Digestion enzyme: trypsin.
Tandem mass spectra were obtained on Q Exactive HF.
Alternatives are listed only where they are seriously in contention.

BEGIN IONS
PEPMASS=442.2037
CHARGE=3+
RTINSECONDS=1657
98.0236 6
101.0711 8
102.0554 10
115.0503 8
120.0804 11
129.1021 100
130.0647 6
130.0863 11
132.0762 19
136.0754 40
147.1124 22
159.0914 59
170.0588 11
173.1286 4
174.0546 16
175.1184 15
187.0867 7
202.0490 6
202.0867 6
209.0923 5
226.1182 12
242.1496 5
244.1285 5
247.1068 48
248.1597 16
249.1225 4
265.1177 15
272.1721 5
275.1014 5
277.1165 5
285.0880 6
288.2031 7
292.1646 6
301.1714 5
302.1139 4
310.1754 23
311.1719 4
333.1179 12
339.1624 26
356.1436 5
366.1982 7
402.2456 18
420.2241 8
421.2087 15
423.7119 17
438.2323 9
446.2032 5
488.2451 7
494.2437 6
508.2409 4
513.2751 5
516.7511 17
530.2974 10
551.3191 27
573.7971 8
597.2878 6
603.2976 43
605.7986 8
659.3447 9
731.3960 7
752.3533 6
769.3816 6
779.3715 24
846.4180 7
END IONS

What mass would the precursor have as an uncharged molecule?
Result 1323.589 Da; calc: (m/z − 1.00728) × 3.

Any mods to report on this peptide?
No modifications to list.

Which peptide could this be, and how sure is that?
EYWDKPEETK, probability 0.90

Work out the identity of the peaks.
a1: 102.0554
y1-H2O: 129.1021
y1-NH3: 130.0863
Y immonium: 136.0754
y1: 147.1124
W immonium: 159.0914
y2: 248.1597
a2: 265.1177
b2-H2O: 275.1014
PEE internal: 356.1436
y6++: 366.1982
y7++: 423.7119
y8-NH3++: 508.2409
y8++: 516.7511
y5: 603.2976
y6: 731.3960
y7: 846.4180

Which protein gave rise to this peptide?
Malonate--CoA ligase ACSF3, mitochondrial (ACSF3, Q58DN7), residues 435 to 444.

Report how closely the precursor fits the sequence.
Calc. m/z 442.2067, error -6.8 ppm.

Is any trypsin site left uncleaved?
Count: 0.

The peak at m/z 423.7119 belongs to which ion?
The ion y7++ accounts for m/z 423.7119: the last 7 residues (DKPEETK), charge 2+.